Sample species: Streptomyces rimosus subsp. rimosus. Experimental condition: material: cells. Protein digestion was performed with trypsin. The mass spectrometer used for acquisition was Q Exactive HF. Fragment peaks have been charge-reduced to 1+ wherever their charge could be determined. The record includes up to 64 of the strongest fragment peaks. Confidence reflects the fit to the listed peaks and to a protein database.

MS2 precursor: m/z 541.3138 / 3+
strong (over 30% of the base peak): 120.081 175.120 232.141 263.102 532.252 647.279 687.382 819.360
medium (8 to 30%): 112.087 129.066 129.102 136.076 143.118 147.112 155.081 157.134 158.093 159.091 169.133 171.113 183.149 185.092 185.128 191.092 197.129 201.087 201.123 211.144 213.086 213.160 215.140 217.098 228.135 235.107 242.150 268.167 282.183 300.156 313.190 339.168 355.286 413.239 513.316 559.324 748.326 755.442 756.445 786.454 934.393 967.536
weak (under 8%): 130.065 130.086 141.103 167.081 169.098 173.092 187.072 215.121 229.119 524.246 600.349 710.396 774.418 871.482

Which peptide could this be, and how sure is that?
#1 LADLPLAAAVSSPLQR 99%

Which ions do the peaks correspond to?
y1 = 175.120; y6 = 687.382; immonium R-NH3 = 112.087; y4 = 513.316; b2 = 185.128; b3 = 300.156; y1-NH3 = 158.093; a2 = 157.134; b4 = 413.239; y7 = 786.454; y5 = 600.349; y14-H2O++ = 710.396

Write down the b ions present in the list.
b2, b3 and b4.